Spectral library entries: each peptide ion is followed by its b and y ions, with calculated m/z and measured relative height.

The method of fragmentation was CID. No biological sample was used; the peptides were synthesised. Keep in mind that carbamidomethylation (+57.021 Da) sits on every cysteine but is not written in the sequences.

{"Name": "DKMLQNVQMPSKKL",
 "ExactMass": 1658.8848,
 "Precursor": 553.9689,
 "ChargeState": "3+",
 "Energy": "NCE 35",
 "mzs": [1400.7025, 1285.7296, 1272.6075, 1185.5754, 1172.6456, 1088.5227, 1044.5870, 957.4822, 930.5441, 831.4757, 829.4236, 764.9023, 730.3552, 708.8887, 703.4171, 700.8549, 643.3685, 616.3123, 593.2914, 586.8264, 572.3766, 522.7972, 488.2537, 479.2448, 475.3239, 465.7757, 416.2415, 415.2155, 388.2918, 375.1697, 365.6812, 352.2122, 308.6598, 286.6920, 260.1969, 244.1292, 238.1656, 188.0885],
 "intensities": [1, 1, 1, 1, 1, 4, 1, 11, 1, 14, 9, 26, 12, 100, 25, 9, 43, 6, 1, 10, 54, 18, 39, 13, 6, 5, 6, 8, 2, 7, 5, 4, 1, 11, 6, 7, 1, 1],
 "assignment": ["b12", "y11", "b11", "b10", "y10", "b9", "y9", "b8", "y8", "y7", "b7", "b13 2+", "b6", "y12 2+", "y6", "b12 2+", "y11 2+", "b5", "b10 2+", "y10 2+", "y5", "y9 2+", "b4", "b8 2+", "y4", "y8 2+", "y7 2+", "b7 2+", "y3", "b3", "b6 2+", "y6 2+", "b5 2+", "y5 2+", "y2", "b2", "y4 2+", "b3 2+"]}

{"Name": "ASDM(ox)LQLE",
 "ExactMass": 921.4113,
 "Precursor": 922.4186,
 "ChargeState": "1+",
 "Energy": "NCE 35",
 "mzs": [851.3815, 775.3655, 764.3495, 662.2814, 649.3225, 534.2228, 502.2871, 421.1388, 389.2031, 274.1034, 261.1445],
 "intensities": [1, 100, 3, 40, 2, 14, 5, 3, 5, 1, 1],
 "assignment": ["y7", "b7", "y6", "b6", "y5", "b5", "y4", "b4", "y3", "b3", "y2"]}

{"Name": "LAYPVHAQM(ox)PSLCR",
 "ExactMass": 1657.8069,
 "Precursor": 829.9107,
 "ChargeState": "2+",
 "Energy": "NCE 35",
 "mzs": [1545.7301, 1484.7025, 1474.6930, 1324.6719, 1311.6296, 1214.5769, 1211.5878, 1124.5558, 1115.5084, 1027.5029, 978.4495, 907.4124, 880.4676, 779.3539, 773.3687, 752.4090, 737.8501, 681.3719, 662.8395, 656.3185, 632.3185, 607.7921, 606.2975, 558.2579, 544.3130, 535.2657, 514.2551, 454.2099, 448.2337, 445.2445, 348.1918, 335.1496],
 "intensities": [1, 2, 1, 2, 11, 4, 1, 1, 26, 15, 26, 17, 9, 11, 5, 13, 52, 14, 1, 100, 31, 2, 1, 25, 4, 1, 1, 1, 3, 1, 1, 2],
 "assignment": ["y13", "b13", "y12", "b12", "y11", "y10", "b11", "b10", "y9", "b9", "y8", "y7", "b8", "y6", "y13 2+", "b7", "y12 2+", "b6", "b12 2+", "y11 2+", "y5", "y10 2+", "b11 2+", "y9 2+", "b5", "y4", "b9 2+", "y7 2+", "y3", "b4", "b3", "y2"]}

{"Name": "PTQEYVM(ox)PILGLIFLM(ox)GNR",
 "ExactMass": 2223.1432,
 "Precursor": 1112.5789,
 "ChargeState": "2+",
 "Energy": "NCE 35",
 "mzs": [1897.9915, 1878.9744, 1768.9489, 1731.9390, 1618.8550, 1605.8855, 1506.8171, 1471.7865, 1359.7817, 1358.7024, 1262.7289, 1245.6184, 1188.5969, 1149.6449, 1075.5128, 1036.5608, 1013.5286, 979.5394, 962.4288, 949.4993, 866.4553, 865.3760, 803.4464, 753.3712, 718.3406, 680.3945, 619.2722, 606.3028, 575.3260, 493.2188, 456.2089, 346.1833, 327.1663],
 "intensities": [2, 2, 6, 5, 6, 19, 44, 13, 100, 9, 4, 6, 18, 18, 34, 45, 13, 17, 17, 6, 20, 25, 5, 26, 20, 6, 9, 5, 3, 3, 7, 2, 2],
 "assignment": ["y16", "b16", "y15", "b15", "b14", "y14", "y13", "b13", "y12", "b12", "y11", "b11", "b10", "y10", "b9", "y9", "y17 2+", "y8", "b8", "y16 2+", "y7", "b7", "y14 2+", "y6", "b6", "y12 2+", "b5", "y5", "y10 2+", "y4", "b4", "y3", "b3"]}

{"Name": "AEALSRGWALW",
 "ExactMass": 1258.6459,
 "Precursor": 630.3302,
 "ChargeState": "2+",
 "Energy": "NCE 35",
 "mzs": [1188.6160, 1059.5735, 1055.5632, 988.5363, 942.4792, 875.4523, 871.4421, 788.4202, 685.3628, 628.3413, 594.8116, 575.2977, 530.2903, 528.2853, 494.7718, 472.2402, 471.7432, 438.2298, 436.2247, 389.2183, 385.2082, 343.1850, 318.1812, 272.1241, 205.0972, 201.0870],
 "intensities": [1, 6, 100, 5, 50, 16, 54, 5, 4, 1, 1, 3, 7, 33, 1, 13, 13, 1, 1, 15, 4, 1, 27, 7, 32, 4],
 "assignment": ["y10", "y9", "b10", "y8", "b9", "y7", "b8", "y6", "b7", "b6", "y10 2+", "y4", "y9 2+", "b10 2+", "y8 2+", "b5", "b9 2+", "y7 2+", "b8 2+", "y3", "b4", "b7 2+", "y2", "b3", "y1", "b2"]}